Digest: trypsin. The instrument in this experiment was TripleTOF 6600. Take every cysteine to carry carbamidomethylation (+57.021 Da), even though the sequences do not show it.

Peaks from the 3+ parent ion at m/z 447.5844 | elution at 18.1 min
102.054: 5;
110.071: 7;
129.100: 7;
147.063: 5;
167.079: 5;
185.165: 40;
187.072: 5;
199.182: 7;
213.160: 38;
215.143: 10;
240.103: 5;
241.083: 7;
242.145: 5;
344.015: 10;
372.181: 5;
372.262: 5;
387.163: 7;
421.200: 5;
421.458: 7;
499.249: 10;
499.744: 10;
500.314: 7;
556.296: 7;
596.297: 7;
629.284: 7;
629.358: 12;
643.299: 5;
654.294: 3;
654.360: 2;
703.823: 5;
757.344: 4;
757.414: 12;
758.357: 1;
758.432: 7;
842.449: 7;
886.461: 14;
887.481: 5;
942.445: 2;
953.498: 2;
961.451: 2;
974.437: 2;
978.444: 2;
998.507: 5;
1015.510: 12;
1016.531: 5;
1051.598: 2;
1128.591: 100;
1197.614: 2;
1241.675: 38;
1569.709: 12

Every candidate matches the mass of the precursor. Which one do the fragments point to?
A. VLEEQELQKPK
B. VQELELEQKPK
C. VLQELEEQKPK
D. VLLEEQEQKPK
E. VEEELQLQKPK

VLLEEQEQKPK (D). The b and y ions that match come to 5 for A, 4 for B, 6 for C, 9 for D and 3 for E.

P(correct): 0.99
Peak labels:
y9	1128.591
a2	185.165
b2	213.160
y10	1241.675
y7	886.461
y5	629.358
y6	757.414
y8	1015.510
y8-H2O^2	499.249
y8-NH3^2	499.744
y4	500.314
y9-NH3^2	556.296
Imm-E	102.054
y3	372.262